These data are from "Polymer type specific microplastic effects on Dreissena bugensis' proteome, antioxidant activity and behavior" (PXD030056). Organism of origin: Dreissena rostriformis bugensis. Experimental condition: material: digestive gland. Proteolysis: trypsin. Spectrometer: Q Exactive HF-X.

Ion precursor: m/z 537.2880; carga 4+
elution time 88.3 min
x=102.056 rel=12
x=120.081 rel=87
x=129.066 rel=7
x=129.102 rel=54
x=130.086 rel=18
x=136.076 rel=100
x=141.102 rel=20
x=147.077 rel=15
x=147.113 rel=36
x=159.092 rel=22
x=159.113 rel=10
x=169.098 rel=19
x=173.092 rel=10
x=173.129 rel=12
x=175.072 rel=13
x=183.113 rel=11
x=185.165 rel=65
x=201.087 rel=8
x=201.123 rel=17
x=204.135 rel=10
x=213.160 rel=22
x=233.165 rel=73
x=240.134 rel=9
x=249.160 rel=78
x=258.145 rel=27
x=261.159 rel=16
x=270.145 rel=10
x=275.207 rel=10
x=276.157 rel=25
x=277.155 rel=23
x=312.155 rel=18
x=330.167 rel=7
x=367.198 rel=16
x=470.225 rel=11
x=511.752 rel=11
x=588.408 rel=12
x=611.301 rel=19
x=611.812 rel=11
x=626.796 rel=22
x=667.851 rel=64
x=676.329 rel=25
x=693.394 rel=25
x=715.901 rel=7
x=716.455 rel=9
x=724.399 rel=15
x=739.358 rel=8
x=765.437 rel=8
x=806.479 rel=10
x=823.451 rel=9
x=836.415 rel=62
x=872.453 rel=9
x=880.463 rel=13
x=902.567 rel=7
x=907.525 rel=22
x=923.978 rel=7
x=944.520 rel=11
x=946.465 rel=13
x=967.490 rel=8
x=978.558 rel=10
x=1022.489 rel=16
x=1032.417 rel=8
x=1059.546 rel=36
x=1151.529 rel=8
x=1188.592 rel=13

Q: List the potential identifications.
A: LVSSDDVGRDEASVQSLLKK (99%)

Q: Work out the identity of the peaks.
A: 102.06: imm E, 129.10: y(1)-H2O, 130.09: y(1)-NH3, 147.11: y(1), 185.17: a(2), 213.16: b(2), 275.21: y(2), 588.41: y(5), 715.90: y(13)++, 765.44: y(14)++, 880.46: y(16)++, 902.57: y(8), 923.98: y(17)++, 967.49: y(18)++
Apparently also in the isolation window: FIVTEWPKEDYGK (3+, m/z 537.94): 204.14: y(2), 261.16: b(2), 367.20: y(3), 739.36: y(6), 836.42: y(7), 1022.49: y(8), 1151.53: y(9)